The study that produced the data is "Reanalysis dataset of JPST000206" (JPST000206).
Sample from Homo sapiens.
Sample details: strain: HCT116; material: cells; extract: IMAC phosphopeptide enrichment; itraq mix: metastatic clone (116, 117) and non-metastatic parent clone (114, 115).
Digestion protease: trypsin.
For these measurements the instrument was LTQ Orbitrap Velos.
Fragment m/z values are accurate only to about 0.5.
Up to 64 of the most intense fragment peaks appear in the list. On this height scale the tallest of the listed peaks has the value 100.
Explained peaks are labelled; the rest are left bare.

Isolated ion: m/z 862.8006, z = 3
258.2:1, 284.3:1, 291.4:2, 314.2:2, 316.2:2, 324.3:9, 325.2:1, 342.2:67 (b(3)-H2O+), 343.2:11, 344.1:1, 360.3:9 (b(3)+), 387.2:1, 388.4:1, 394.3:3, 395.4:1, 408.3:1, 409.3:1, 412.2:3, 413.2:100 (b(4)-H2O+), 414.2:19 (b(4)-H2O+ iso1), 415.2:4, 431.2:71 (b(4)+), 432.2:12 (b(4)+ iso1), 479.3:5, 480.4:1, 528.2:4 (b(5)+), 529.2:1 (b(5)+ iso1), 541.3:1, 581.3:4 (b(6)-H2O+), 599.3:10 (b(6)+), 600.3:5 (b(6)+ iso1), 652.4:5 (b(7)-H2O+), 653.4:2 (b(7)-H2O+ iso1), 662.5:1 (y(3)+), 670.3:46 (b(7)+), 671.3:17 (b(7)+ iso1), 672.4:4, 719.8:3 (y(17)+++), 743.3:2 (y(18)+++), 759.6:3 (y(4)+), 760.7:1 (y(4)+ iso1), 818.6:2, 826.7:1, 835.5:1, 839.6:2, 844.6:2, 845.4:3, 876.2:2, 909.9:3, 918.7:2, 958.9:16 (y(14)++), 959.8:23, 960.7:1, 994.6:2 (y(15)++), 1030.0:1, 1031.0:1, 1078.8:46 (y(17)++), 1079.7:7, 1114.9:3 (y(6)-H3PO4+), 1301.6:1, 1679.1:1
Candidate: [+42.0106]-SETAPAAPAAPAPAEK[+144.1021]T[+79.9663]PVK[+144.1021]K[+144.1021] 0.99
Elemental formula: C104[13C]9H189N27[15N]3O36P; Precursor error: -1.2 ppm; Matched intensity: 80%; Bonds covered: 7 of 20; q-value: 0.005; Observed mass: 2585.380 Da; Residues the ladder does not order: S1-T3, P8-T17, V19-K21